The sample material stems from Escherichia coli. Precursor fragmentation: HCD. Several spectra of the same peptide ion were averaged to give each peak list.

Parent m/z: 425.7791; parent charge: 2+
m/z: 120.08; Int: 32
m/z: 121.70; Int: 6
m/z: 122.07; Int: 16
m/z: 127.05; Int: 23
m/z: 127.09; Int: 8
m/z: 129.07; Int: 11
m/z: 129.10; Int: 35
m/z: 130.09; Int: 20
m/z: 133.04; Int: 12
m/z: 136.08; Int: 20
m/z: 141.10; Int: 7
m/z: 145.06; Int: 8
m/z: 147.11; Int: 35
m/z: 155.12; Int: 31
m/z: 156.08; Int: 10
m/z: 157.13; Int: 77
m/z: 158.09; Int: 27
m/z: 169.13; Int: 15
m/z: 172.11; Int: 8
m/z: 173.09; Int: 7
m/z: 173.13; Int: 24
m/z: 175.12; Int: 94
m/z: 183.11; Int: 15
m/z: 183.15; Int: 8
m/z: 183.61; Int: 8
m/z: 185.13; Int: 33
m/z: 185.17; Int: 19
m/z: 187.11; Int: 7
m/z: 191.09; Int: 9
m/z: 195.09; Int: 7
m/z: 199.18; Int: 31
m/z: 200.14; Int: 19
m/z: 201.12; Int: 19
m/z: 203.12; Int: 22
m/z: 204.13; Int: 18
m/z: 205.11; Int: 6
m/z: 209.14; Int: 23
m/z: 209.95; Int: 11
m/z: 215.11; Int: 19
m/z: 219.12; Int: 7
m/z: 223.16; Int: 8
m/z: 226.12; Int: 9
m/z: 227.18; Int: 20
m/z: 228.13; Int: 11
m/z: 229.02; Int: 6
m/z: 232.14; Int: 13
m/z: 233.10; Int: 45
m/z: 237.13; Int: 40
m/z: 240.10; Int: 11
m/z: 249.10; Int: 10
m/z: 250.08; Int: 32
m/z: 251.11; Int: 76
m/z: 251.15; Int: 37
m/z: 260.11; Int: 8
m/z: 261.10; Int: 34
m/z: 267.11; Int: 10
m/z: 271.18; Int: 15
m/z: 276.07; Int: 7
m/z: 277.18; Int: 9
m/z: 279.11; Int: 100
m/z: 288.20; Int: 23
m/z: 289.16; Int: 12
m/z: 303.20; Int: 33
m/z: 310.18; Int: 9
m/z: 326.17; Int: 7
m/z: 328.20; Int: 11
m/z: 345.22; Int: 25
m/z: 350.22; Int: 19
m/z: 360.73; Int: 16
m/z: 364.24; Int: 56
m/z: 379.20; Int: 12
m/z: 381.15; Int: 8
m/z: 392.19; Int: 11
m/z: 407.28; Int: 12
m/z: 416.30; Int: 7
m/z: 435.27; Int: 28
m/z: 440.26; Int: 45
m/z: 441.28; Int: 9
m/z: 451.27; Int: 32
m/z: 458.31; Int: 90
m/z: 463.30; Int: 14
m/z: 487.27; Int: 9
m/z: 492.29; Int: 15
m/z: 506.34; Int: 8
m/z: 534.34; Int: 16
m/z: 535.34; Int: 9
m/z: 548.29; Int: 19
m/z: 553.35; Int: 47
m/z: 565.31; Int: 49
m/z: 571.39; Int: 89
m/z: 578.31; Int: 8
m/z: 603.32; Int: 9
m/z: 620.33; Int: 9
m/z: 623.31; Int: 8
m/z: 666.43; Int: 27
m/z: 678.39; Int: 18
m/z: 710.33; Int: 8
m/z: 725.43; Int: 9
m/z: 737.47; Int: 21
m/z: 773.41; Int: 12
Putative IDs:
* LAILHVGK | 99%
Chemical formula: C40H71N11O9; Calculated mass: 849.5436 Da; Share of listed intensity explained: 19%; Protein match: Elongation factor 4 (lepA, P60785); Residues: 589-596; Organism: Escherichia coli
Peak labels: 129.10 is y1-H2O; 130.09 is y1-NH3; 147.11 is y1; 157.13 is a2; 185.13 is b2; 187.11 is y2-NH3; 204.13 is y2; 277.18 is y5++; 303.20 is y3; 440.26 is y4; 553.35 is y5; 666.43 is y6; 737.47 is y7